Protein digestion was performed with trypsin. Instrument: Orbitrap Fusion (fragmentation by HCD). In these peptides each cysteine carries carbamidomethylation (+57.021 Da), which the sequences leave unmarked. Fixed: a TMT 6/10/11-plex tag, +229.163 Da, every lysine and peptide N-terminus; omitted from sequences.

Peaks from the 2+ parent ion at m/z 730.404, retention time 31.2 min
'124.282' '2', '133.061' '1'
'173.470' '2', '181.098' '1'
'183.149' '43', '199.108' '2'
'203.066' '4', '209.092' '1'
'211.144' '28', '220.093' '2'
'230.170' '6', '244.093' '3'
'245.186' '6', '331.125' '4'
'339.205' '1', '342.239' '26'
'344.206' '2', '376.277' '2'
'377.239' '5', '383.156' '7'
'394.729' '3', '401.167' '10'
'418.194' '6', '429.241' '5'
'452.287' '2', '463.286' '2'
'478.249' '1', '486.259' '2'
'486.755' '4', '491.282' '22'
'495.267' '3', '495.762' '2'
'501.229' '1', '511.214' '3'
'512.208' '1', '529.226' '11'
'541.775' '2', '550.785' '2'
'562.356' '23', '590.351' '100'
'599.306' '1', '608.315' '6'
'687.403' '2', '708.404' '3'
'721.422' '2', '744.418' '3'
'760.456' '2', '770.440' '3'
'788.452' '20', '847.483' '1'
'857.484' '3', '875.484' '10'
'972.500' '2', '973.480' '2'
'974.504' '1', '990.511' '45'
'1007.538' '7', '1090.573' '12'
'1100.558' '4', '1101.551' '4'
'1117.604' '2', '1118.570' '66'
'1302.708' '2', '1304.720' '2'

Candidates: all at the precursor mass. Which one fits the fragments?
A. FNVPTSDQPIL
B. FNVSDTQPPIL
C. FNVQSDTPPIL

Choice A, FNVPTSDQPIL.

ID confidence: 99%
Peak assignments: 590.351 b3; 1118.570 b8; 990.511 b7; 183.149 internal PI-CO; 211.144 internal PI; 342.239 y3; 562.356 a3; 491.282 b2; 788.452 b5; 1090.573 a8; 529.226 internal PTSDQ; 401.167 internal PTSD; 875.484 b6; 245.186 y2; 230.170 intact tag; 377.239 b1; 1101.551 b8-NH3; 203.066 internal SD; 331.125 internal SDQ; 1100.558 b8-H2O; 244.093 internal DQ; 770.440 b5-H2O; 199.108 internal PT; 972.500 b7-H2O; 687.403 b4; 452.287 y4-H2O; 973.480 b7-NH3; 760.456 a5; 463.286 a2; 181.098 internal PT-H2O; 847.483 a6; 339.205 internal QPI